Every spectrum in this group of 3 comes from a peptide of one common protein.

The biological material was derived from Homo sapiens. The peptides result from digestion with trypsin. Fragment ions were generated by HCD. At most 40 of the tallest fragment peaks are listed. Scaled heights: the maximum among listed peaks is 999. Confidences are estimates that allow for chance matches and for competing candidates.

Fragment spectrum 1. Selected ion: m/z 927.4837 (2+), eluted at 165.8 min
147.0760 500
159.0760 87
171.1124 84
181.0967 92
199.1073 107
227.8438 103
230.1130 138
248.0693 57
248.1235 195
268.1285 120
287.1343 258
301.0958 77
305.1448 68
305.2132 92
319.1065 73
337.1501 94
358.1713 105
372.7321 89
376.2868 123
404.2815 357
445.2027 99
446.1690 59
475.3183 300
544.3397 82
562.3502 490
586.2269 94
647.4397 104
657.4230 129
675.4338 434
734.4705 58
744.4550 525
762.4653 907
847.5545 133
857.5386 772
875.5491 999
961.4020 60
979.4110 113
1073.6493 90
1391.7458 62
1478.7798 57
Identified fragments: {"y1": 147.0760, "AS internal": 159.0760, "PT-CO internal": 171.1124, "PT-H2O internal": 181.0967, "PT internal": 199.1073, "y2-H2O": 230.1130, "SC[Carbamidomethyl] internal": 248.0693, "y2": 248.1235, "y3-H2O": 287.1343, "SC[Carbamidomethyl]A-H2O internal": 301.0958, "y3": 305.1448, "tag ion": 305.2132, "SC[Carbamidomethyl]A internal": 319.1065, "y4-H2O": 358.1713, "a1": 376.2868, "b1": 404.2815, "y5-H2O": 445.2027, "PTSC[Carbamidomethyl] internal": 446.1690, "b2": 475.3183, "b3-H2O": 544.3397, "b3": 562.3502, "a4": 647.4397, "b4-H2O": 657.4230, "b4": 675.4338, "a5": 734.4705, "b5-H2O": 744.4550, "b5": 762.4653, "a6": 847.5545, "b6-H2O": 857.5386, "b6": 875.5491, "y10-H2O": 961.4020, "y10": 979.4110, "b8": 1073.6493, "b11": 1391.7458, "b12": 1478.7798}
Proposed peptides:
  [TMTpro]-VASISLPTSC[Carbamidomethyl]ASAGTQ (secure)

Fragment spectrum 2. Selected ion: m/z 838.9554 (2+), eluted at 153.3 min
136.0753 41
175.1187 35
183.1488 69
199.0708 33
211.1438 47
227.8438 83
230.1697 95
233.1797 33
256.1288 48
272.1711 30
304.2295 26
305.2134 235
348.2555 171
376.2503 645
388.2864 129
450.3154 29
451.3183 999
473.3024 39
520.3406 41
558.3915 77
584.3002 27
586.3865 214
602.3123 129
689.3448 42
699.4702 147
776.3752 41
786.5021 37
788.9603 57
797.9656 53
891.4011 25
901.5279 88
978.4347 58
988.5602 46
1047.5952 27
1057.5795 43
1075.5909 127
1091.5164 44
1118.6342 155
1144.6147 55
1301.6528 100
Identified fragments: {"PI-CO internal": 183.1488, "PI internal": 211.1438, "tag ion": 305.2134, "a1": 348.2555, "b1": 376.2503, "y1": 451.3183, "b2": 473.3024, "a3": 558.3915, "y2-H2O": 584.3002, "b3": 586.3865, "y2": 602.3123, "y3": 689.3448, "b4": 699.4702, "y4": 776.3752, "b5": 786.5021, "y5": 891.4011, "b6": 901.5279, "y6": 978.4347, "b7": 988.5602, "a8": 1047.5952, "b8-H2O": 1057.5795, "b8": 1075.5909, "y7": 1091.5164, "y9": 1301.6528}
Proposed peptides:
  [TMTpro]-APILSDSSC[Trioxidation]K[TMTpro] (probable)

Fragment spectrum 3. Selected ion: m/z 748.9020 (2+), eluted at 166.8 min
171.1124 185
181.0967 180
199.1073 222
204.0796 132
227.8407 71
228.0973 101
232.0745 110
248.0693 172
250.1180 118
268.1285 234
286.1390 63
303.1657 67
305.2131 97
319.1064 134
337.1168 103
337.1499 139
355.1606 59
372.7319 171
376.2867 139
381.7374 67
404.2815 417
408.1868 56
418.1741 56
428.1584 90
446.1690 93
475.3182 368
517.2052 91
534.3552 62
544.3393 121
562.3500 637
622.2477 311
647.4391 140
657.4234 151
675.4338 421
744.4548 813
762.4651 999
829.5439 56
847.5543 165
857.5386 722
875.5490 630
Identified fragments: {"PT-CO internal": 171.1124, "PT-H2O internal": 181.0967, "PT internal": 199.1073, "C[Carbamidomethyl]A-CO internal": 204.0796, "C[Carbamidomethyl]A internal": 232.0745, "SC[Carbamidomethyl] internal": 248.0693, "PTS-H2O internal": 268.1285, "PTS internal": 286.1390, "tag ion": 305.2131, "y3-H2O": 319.1064, "y3": 337.1168, "a1": 376.2867, "b1": 404.2815, "PTSC[Carbamidomethyl] internal": 446.1690, "b2": 475.3182, "PTSC[Carbamidomethyl]A internal": 517.2052, "a3": 534.3552, "b3-H2O": 544.3393, "b3": 562.3500, "y6": 622.2477, "a4": 647.4391, "b4-H2O": 657.4234, "b4": 675.4338, "b5-H2O": 744.4548, "b5": 762.4651, "a6": 847.5543, "b6-H2O": 857.5386, "b6": 875.5490}
Proposed peptides:
  [TMTpro]-VASISLPTSC[Carbamidomethyl]AS (secure)

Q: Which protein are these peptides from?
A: Serine protease 1 (PRSS1, P00760, Bos taurus).

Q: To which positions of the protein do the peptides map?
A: VASISLPTSCAS (123-134), VASISLPTSCASAGTQ (123-138), APILSDSSCK (163-172).

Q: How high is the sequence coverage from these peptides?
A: Residue count: 26 covered of 246 total (11%).